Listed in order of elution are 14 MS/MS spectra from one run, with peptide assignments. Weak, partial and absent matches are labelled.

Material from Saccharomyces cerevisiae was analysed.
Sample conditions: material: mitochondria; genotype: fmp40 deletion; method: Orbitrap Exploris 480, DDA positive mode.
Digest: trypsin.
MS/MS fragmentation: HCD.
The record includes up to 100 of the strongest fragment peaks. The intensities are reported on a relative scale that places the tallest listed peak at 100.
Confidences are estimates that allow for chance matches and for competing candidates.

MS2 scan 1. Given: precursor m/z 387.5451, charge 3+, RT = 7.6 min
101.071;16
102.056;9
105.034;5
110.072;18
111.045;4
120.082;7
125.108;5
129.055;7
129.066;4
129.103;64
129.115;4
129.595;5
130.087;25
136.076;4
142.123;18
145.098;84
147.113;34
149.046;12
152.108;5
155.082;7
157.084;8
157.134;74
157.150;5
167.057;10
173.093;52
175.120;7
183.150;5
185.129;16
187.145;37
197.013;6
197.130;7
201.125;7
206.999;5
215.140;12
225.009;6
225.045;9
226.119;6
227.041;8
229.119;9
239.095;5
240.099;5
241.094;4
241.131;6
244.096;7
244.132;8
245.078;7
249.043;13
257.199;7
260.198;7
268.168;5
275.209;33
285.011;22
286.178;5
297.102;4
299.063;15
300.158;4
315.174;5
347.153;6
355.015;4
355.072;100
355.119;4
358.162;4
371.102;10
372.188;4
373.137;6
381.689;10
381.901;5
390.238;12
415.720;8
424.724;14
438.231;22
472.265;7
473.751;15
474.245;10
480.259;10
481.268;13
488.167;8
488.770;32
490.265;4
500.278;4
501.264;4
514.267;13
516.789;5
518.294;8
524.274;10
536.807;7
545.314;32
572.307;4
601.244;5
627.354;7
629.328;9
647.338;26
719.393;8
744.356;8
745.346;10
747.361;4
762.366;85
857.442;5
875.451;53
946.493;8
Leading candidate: ITALDEQDKK
How sure: 99%
What each peak is: {"Q immonium": 101.071, "E immonium": 102.056, "y1-18": 129.103, "y2-17^2": 129.595, "y1-17": 130.087, "y1": 147.113, "a2": 187.145, "b2-18": 197.130, "b2": 215.140, "y2-18": 257.199, "b3-18": 268.168, "y2": 275.209, "b3": 286.178, "internal ALD": 300.158, "y5-18^2": 315.174, "internal LDE": 358.162, "internal QDK": 372.188, "internal DEQ": 373.137, "y6^2": 381.689, "y3": 390.238, "y7^2": 438.231, "y8^2": 473.751, "internal DEQD": 488.167, "y4-18": 500.278, "y4-17": 501.264, "y4": 518.294, "y9^2": 524.274, "y5-18": 629.328, "y5": 647.338, "y6-18": 744.356, "y6-17": 745.346, "y6": 762.366, "y7-18": 857.442, "y7": 875.451, "y8": 946.493}

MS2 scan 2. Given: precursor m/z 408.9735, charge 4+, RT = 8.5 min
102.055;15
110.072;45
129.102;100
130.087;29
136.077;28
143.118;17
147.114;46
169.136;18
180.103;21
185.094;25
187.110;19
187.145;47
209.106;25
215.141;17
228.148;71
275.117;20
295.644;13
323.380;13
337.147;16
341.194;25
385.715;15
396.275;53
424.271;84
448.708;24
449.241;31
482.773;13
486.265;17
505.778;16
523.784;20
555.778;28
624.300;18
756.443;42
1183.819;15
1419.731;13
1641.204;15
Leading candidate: RAPVVTIM(+15.99)GHVDHGK
How sure: 90%
What each peak is: {"H immonium": 110.072, "y1-18": 129.102, "y1-17": 130.087, "y1": 147.114, "y2-17": 187.110, "b2": 228.148, "y3": 341.194, "a4": 396.275, "b4": 424.271, "y8^2": 448.708, "y10^2": 555.778}

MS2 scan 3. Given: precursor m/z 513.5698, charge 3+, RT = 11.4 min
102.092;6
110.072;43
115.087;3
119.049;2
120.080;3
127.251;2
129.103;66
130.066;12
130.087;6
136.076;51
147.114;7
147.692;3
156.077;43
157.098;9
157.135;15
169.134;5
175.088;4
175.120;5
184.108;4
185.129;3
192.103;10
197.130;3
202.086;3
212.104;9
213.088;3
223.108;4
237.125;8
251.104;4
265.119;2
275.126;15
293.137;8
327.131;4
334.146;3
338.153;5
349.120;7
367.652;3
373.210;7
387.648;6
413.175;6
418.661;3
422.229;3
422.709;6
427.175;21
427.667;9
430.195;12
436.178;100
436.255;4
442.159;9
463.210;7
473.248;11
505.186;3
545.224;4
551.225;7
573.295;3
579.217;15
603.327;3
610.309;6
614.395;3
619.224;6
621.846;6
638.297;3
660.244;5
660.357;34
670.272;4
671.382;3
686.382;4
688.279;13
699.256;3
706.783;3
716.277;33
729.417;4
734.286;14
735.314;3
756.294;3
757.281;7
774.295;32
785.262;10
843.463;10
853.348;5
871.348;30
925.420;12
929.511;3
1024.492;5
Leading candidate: YTSYVGEEHPNSR
How sure: 99%
What each peak is: {"H immonium": 110.072, "Y immonium": 136.076, "y1": 175.120, "y4^2": 237.125, "b2": 265.119, "b3-18": 334.146, "y8^2": 463.210, "y4": 473.248, "y5": 610.309, "y8": 925.420, "y9": 1024.492}

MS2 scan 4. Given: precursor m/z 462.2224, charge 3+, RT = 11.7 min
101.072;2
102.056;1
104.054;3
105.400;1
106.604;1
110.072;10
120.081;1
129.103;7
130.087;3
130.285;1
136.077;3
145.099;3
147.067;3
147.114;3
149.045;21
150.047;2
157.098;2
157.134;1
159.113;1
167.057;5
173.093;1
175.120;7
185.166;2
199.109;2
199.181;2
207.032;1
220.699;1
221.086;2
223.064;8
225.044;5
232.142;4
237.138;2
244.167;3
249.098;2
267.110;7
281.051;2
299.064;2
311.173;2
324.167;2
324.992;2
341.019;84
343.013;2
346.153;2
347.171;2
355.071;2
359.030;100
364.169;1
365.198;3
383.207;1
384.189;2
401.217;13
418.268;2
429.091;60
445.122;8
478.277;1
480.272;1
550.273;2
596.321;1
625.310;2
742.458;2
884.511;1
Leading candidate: LNHLM(+15.99)NNMPER
How sure: 80%
Other candidates: LNHLMNNM(+15.99)PER - 5%
What each peak is for the first candidate: {"E immonium": 102.056, "M immonium": 104.054, "H immonium": 110.072, "y1": 175.120, "b3": 365.198, "y3-18": 383.207, "y3-17": 384.189, "y3": 401.217, "b4": 478.277, "b5": 625.310}

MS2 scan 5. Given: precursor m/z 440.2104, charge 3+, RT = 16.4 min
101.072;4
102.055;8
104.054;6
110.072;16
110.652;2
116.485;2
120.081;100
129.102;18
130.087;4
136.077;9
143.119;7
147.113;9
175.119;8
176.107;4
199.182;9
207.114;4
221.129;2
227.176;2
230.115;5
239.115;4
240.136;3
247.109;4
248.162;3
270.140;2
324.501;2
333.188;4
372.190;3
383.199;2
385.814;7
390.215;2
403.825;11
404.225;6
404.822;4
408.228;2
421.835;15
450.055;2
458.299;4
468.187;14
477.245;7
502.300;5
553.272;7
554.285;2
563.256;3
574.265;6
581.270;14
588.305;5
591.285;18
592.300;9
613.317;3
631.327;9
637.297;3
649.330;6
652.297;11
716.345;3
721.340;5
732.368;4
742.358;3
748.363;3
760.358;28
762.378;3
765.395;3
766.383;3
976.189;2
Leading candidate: HTDNLFNSQSR
How sure: 99%
What each peak is: {"Q immonium": 101.072, "H immonium": 110.072, "F immonium": 120.081, "y1": 175.119, "y4-18^2": 230.115, "b2": 239.115, "y3": 390.215, "b4": 468.187, "y4": 477.245, "a5": 553.272, "b5-18": 563.256, "y5-17": 574.265, "b5": 581.270, "y5": 591.285, "y6-17": 721.340}

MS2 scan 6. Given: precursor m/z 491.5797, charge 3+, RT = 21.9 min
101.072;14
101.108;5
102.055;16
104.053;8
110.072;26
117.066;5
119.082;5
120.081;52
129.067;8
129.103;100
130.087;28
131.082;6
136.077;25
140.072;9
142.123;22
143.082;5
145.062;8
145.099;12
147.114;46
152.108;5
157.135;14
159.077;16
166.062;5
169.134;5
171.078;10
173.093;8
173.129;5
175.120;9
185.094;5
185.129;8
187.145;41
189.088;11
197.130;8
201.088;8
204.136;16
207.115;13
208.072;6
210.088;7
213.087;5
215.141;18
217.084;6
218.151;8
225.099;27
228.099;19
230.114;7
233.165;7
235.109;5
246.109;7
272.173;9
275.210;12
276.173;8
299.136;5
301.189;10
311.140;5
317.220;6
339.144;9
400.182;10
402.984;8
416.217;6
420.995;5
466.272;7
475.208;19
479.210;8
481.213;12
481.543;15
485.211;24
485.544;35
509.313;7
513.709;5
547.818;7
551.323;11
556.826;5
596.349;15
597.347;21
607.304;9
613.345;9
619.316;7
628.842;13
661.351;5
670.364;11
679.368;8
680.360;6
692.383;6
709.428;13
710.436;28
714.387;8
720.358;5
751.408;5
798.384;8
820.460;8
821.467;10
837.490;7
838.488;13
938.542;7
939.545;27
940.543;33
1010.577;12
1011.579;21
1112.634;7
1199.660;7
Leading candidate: SHNYKETFTFAK
How sure: 99%
What each peak is: {"K immonium": 101.108, "E immonium": 102.055, "H immonium": 110.072, "F immonium": 120.081, "y1-18": 129.103, "y1-17": 130.087, "Y immonium": 136.077, "y1": 147.114, "y2": 218.151, "b2": 225.099, "b3": 339.144, "y4": 466.272, "y5": 613.345, "y6": 714.387}

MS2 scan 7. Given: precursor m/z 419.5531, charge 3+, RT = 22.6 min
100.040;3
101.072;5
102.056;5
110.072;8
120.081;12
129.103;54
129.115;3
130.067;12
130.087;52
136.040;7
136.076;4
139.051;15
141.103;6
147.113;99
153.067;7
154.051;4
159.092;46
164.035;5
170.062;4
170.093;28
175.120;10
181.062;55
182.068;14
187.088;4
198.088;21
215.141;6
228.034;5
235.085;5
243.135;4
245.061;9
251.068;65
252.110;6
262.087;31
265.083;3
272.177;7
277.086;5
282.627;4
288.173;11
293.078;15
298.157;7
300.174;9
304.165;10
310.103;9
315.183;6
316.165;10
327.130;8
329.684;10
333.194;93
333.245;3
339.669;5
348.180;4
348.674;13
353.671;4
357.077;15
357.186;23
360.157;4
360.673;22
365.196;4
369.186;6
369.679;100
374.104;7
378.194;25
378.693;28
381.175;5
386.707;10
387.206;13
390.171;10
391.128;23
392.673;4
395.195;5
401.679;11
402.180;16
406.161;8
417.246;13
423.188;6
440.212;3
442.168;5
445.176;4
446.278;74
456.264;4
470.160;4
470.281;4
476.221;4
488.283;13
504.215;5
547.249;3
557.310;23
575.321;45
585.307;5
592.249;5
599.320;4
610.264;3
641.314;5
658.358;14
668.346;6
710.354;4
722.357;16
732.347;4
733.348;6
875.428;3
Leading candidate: LNHFEQAIER
How sure: 90%
What each peak is: {"Q immonium": 101.072, "E immonium": 102.056, "H immonium": 110.072, "F immonium": 120.081, "R immonium": 129.115, "y1": 175.120, "y7^3": 298.157, "y2": 304.165, "b3": 365.196, "y3": 417.246, "y4-18": 470.281, "y4": 488.283, "y5-17": 599.320, "b5": 641.314, "y7-17": 875.428}

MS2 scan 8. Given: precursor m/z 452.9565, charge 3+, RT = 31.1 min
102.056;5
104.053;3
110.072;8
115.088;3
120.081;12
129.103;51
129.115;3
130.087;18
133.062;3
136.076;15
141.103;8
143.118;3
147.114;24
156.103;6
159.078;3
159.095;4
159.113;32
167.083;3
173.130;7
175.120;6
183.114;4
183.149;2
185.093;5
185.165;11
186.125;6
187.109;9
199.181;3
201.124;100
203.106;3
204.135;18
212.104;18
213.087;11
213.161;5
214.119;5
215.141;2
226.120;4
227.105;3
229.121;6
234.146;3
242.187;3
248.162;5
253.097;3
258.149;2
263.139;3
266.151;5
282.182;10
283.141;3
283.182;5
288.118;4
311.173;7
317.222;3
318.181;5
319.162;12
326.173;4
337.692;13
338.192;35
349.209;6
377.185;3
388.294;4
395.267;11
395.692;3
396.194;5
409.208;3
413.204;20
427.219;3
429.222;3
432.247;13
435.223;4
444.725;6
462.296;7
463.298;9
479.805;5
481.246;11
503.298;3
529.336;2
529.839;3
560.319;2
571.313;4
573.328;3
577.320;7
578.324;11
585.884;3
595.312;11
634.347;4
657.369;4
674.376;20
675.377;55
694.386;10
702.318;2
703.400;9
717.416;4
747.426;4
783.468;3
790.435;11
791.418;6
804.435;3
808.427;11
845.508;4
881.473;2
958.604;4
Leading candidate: SVIVLKDVDLKK
How sure: 90%
What each peak is: {"y1-18": 129.103, "y1-17": 130.087, "y1": 147.114, "a2": 159.113, "b2": 187.109, "b3-18": 282.182, "y3": 388.294, "y8^2": 479.805, "y9^2": 529.336, "y9^2 13C": 529.839, "y10^2": 585.884, "y6": 717.416, "y7": 845.508, "y8": 958.604}
Looks chimeric with: DIPDLTTK [z=2] - b2 229.121, y2 248.162, b3 326.173, y3 349.209, y4 462.296, y5 577.320, y6 674.376

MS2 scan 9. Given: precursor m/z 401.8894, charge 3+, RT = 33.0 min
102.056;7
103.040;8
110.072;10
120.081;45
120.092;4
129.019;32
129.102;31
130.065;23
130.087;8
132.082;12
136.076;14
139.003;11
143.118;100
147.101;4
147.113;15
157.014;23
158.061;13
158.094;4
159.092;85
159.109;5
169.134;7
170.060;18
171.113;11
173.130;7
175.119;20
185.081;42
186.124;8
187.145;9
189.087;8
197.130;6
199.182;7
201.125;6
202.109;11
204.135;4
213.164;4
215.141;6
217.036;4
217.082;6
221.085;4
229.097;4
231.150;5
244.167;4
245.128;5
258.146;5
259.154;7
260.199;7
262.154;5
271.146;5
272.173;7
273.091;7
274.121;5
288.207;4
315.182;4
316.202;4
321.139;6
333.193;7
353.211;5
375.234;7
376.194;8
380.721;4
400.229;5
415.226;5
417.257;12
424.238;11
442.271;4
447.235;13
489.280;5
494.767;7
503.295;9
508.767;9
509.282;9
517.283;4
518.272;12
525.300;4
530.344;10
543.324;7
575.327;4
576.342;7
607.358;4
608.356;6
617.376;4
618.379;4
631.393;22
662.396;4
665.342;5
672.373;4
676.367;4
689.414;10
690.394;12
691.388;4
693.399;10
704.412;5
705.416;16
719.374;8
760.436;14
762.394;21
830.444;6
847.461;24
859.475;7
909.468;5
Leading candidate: GLWSETLNRK
How sure: 99%
What each peak is: {"E immonium": 102.056, "y1-18": 129.102, "y1-17": 130.087, "a2": 143.118, "y1": 147.113, "W immonium": 159.092, "b2": 171.113, "y5^2": 316.202, "y6^2": 380.721, "y3-17": 400.229, "y3": 417.257, "y7^2": 424.238, "y8-17^2": 508.767, "y8^2": 517.283, "y4": 530.344, "y5": 631.393, "y6": 760.436, "y7-17": 830.444, "y7": 847.461}

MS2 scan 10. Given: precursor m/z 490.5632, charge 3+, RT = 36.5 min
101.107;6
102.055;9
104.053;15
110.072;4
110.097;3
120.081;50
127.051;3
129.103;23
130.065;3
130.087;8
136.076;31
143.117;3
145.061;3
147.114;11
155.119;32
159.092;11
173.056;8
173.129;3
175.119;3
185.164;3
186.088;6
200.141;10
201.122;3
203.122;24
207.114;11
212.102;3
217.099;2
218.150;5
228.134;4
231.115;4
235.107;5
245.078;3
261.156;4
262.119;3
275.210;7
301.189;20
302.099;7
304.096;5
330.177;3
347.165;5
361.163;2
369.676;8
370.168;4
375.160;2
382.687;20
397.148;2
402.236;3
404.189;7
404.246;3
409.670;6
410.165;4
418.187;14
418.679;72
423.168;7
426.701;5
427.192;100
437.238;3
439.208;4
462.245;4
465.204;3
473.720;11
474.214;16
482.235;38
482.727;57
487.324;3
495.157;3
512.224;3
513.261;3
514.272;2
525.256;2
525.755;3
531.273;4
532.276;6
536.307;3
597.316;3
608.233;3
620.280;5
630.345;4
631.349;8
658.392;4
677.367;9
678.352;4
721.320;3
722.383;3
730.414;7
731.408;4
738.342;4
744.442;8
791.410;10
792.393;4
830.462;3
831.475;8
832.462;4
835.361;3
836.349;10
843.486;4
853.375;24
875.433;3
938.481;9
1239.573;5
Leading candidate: VMGDEFNWSEKK
How sure: 99%
What each peak is: {"K immonium": 101.107, "E immonium": 102.055, "M immonium": 104.053, "F immonium": 120.081, "y1-18": 129.103, "y1-17": 130.087, "y1": 147.114, "W immonium": 159.092, "a2": 203.122, "b2": 231.115, "y2": 275.210, "y8-18^2": 525.256, "y8-17^2": 525.755, "y5": 677.367, "y6": 791.410, "y7": 938.481, "y10": 1239.573}
Looks chimeric with: FSLVETPGK [z=2] - b2 235.107, y3 301.189, y4 402.236, y6 630.345, y8 830.462

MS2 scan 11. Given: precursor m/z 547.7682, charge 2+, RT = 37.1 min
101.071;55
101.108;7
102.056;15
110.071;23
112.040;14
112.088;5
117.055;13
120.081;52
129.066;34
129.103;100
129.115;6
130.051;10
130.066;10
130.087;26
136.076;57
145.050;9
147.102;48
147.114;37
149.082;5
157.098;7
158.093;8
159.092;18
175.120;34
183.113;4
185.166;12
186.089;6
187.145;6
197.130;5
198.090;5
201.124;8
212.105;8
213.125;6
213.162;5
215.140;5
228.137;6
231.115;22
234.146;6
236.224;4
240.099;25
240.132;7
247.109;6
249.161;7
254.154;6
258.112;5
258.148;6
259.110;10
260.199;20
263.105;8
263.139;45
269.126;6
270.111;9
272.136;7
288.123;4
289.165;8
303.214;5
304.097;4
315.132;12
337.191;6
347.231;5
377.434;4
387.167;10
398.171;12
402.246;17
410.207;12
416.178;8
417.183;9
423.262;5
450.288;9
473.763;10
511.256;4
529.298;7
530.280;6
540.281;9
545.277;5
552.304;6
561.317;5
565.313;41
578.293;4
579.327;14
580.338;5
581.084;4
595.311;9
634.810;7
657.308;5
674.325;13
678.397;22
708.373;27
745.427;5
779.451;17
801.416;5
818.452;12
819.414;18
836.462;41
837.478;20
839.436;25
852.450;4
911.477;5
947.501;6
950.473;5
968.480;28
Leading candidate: (-17.03)-QFQEEFKR
How sure: 99%
What each peak is: {"Q immonium": 101.071, "K immonium": 101.108, "E immonium": 102.056, "b1": 112.040, "R-17 immonium": 112.088, "F immonium": 120.081, "R immonium": 129.115, "y1-17": 158.093, "y1": 175.120, "a2": 231.115, "b2": 259.110, "y2": 303.214, "b3": 387.167, "y6-17^2": 410.207, "y3": 450.288, "y4-18": 561.317, "y4": 579.327, "y5": 708.373, "y6-17": 819.414}

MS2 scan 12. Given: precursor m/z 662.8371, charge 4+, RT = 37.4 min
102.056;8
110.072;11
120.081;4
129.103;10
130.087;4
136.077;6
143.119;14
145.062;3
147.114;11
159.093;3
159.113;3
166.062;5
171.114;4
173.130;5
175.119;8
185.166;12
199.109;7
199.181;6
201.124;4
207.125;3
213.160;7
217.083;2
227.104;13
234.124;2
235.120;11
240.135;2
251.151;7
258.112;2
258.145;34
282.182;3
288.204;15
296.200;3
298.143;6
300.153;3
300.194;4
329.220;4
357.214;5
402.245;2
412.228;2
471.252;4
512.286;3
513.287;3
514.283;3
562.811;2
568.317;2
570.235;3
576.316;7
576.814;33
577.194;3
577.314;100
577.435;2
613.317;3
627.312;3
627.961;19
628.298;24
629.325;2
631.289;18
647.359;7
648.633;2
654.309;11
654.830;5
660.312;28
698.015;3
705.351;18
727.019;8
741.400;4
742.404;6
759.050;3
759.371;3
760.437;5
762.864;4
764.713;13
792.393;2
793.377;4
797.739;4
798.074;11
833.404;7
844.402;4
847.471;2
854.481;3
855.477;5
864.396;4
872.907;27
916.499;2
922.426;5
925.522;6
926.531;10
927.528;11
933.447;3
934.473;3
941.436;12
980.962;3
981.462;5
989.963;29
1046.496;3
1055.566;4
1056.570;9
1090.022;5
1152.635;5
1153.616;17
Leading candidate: SGLVLSLPHGYDGQGPEHSSGRLER
How sure: 99%
What each peak is: {"E immonium": 102.056, "H immonium": 110.072, "Y immonium": 136.077, "b2": 145.062, "y1": 175.119, "b3-18": 240.135, "b3": 258.145, "internal VLS-18": 282.182, "internal VLS": 300.194, "a4": 329.220, "b4": 357.214, "y8^2": 471.252, "b11^2": 562.811, "internal PHGYD": 570.235, "y17^3": 627.961, "y17^3 13C": 628.298, "y18^3": 660.312, "y13^2": 705.351, "y20^3": 727.019, "y14^2": 762.864, "y21^3": 764.713, "y22^3": 797.739, "y15^2": 844.402, "y16-17^2": 864.396, "y16^2": 872.907, "y17^2": 941.436, "y18-18^2": 980.962, "y18-18^2 13C": 981.462, "y18^2": 989.963, "y19^2": 1046.496, "y20^2": 1090.022}

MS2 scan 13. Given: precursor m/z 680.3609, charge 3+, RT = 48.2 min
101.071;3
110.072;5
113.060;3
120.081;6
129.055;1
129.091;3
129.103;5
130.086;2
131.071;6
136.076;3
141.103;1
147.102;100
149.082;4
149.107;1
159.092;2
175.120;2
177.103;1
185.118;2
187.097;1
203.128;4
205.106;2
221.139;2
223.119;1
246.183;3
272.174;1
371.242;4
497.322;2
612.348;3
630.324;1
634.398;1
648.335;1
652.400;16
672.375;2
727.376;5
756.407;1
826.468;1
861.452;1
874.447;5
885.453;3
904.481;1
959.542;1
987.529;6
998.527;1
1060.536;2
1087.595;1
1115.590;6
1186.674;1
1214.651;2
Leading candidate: GFLKEDITHIEGNVDPVR
How sure: 90%
What each peak is: {"H immonium": 110.072, "F immonium": 120.081, "y1": 175.120, "a2": 177.103, "y3": 371.242, "y7": 756.407, "y15^2": 861.452, "b16-18^2": 874.447, "y8": 885.453, "b8": 904.481, "y9": 998.527}

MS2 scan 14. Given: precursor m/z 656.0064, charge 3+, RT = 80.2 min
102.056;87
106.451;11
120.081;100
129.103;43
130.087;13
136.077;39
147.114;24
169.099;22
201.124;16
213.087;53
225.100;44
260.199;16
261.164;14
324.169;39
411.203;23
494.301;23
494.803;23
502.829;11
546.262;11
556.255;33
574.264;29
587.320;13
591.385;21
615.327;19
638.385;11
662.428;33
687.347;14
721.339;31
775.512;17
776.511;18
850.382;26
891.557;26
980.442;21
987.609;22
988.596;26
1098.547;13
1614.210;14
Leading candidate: SHVSYFEEPDIAAFILK
How sure: 99%
What each peak is: {"E immonium": 102.056, "F immonium": 120.081, "y1-18": 129.103, "y1-17": 130.087, "Y immonium": 136.077, "y1": 147.114, "internal PD": 213.087, "b2": 225.100, "y2": 260.199, "internal FI": 261.164, "b3": 324.169, "b4": 411.203, "y9^2": 494.301, "y9^2 13C": 494.803, "b5-18": 556.255, "b5": 574.264, "y5": 591.385, "y6": 662.428, "b6": 721.339, "y7": 775.512, "b7": 850.382, "y9": 987.609}